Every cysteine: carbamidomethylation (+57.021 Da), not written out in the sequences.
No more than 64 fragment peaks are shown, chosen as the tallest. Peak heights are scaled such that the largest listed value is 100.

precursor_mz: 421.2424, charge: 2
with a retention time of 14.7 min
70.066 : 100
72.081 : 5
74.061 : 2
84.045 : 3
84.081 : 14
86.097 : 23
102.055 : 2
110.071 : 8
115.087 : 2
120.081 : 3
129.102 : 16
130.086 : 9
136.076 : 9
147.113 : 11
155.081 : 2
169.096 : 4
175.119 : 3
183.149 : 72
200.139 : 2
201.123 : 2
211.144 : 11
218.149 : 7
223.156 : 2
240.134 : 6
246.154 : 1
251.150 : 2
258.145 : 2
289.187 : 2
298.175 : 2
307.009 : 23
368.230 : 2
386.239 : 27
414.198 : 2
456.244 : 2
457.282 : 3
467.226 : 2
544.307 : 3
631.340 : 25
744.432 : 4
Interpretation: PISSAPAAK
ID confidence: near certain
Competing matches: n/a
Mods: none | Elemental formula: C37H64N10O12 | Monoisotopic mass: 840.4705 Da | Intensity explained: 80% | Backbone bonds with an ion: 6 of 8
Assigned peaks:
70.066 : 100 = imm. P
72.081 : 5 = n/a
74.061 : 2 = n/a
84.045 : 3 = n/a
84.081 : 14 = imm. K-NH3
86.097 : 23 = imm. L/I
102.055 : 2 = n/a
110.071 : 8 = n/a
115.087 : 2 = n/a
120.081 : 3 = n/a
129.102 : 16 = y1-H2O
130.086 : 9 = y1-NH3
136.076 : 9 = n/a
147.113 : 11 = y1
155.081 : 2 = n/a
169.096 : 4 = internal AP
175.119 : 3 = n/a
183.149 : 72 = a2
200.139 : 2 = y2-H2O
201.123 : 2 = y2-NH3
211.144 : 11 = b2
218.149 : 7 = y2
223.156 : 2 = n/a
240.134 : 6 = internal APA
246.154 : 1 = n/a
251.150 : 2 = n/a
258.145 : 2 = n/a
289.187 : 2 = y3
298.175 : 2 = b3
307.009 : 23 = n/a
368.230 : 2 = y4-H2O
386.239 : 27 = y4
414.198 : 2 = n/a
456.244 : 2 = b5
457.282 : 3 = n/a
467.226 : 2 = n/a
544.307 : 3 = y6
631.340 : 25 = y7
744.432 : 4 = n/a

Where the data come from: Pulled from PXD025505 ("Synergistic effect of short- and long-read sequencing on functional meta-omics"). The study compares short-read, long-read and hybrid metagenomic assemblies for gene and protein prediction. For one human fecal sample from a healthy volunteer, metatranscriptomic and metaproteomic data were used to check the metagenome-based protein predictions. The single metaproteomic run is searched against the predicted protein databases. Protease: trypsin. For these measurements the instrument was Q Exactive HF.